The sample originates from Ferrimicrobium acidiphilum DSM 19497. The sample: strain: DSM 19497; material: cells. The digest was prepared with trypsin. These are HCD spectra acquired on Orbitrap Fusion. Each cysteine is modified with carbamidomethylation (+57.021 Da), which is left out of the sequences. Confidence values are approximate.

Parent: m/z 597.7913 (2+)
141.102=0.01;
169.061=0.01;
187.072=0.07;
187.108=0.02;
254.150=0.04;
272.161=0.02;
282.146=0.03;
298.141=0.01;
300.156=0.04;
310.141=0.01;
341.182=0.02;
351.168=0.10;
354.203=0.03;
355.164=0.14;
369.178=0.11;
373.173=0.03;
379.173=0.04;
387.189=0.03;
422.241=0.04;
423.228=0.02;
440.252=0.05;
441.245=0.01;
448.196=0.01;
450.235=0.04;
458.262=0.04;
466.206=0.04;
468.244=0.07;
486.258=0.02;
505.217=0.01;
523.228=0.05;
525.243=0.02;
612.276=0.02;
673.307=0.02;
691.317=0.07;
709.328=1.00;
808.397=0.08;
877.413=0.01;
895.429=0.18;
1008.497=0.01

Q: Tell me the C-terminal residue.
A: Residue: alanine (A).

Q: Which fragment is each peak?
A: y2 at 187.108, y6 at 525.243, y7 at 612.276, y8 at 709.328, y8++ at 355.164, y9 at 808.397, y10 at 895.429, b2 at 187.072, b3 at 300.156, b4 at 387.189, b5 at 486.258, y8-H2O at 691.317, y10-H2O at 877.413, b2-H2O at 169.061, b3-H2O at 282.146, b4-H2O at 369.178, b5-H2O at 468.244, a3 at 272.161, a5 at 458.262, internal-VPSG at 341.182, internal-PSGH at 379.173, internal-PSGHS at 466.206, internal-PSGHSG at 523.228

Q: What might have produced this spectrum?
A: EGISVPSGHSGPA
Est. probability: 99%
Runners-up: n/a

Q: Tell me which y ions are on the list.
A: y2, y6, y7, y8, y9 and y10.

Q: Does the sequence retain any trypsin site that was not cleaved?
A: None were missed.

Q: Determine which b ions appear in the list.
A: b2, b3, b4 and b5.